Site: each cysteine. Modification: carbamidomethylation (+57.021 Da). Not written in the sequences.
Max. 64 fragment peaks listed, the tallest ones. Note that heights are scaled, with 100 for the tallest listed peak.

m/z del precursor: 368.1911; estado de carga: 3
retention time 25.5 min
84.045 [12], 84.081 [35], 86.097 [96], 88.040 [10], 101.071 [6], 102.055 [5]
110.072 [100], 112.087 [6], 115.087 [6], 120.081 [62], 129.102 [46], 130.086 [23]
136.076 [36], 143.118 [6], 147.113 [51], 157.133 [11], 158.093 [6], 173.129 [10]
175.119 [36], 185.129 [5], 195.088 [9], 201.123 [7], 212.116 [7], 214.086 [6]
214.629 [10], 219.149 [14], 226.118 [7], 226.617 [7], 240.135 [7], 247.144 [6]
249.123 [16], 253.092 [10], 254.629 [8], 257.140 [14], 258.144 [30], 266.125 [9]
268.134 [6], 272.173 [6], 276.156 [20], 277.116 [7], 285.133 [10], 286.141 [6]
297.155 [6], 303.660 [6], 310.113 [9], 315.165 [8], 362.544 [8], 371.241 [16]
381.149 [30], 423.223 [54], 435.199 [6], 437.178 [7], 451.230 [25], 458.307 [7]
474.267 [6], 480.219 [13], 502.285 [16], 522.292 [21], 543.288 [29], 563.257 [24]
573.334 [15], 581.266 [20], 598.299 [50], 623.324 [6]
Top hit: AGHDVTVFEK (very high)
Theoretical neutral mass: 1101.5455 Da | Matched intensity: 57% | Cleavages seen: 7 of 9 | Precursor neutral mass: 1101.551 Da | Order taken from the database: A1-H3
Interpreted peaks:
mz,ion
84.045,Imm-E-H2O
84.081,Imm-K-NH3
88.040,Imm-D
101.071,a2
102.055,Imm-E
110.072,Imm-H
120.081,Imm-F
129.102,y1-H2O
130.086,y1-NH3
147.113,y1
173.129,int(VT-CO)
195.088,int(GH)
201.123,int(VT)
212.116,y3 2+
219.149,int(VF-CO)
247.144,int(VF)
249.123,int(FE-CO)
253.092,int(HD)
258.144,y2-H2O
266.125,b3
276.156,y2
277.116,int(FE)
303.660,y5-NH3 2+
310.113,int(GHD)
381.149,b4
423.223,y3
480.219,b5
522.292,y4
563.257,b6-H2O
581.266,b6

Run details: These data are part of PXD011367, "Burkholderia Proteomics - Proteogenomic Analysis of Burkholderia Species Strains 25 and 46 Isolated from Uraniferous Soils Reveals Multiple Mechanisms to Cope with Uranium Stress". Organism of origin: Burkholderia sp. H5.7(2011). Sample conditions: strain: SRS-46; genome: SAMN08567954; material: cells; treatment: uranyl nitrate; dose: 1000 µM uranium; time: 1 day; medium: 4 M medium with 0.04% yeast extract. Proteolysis was carried out with trypsin. Measured on Q Exactive.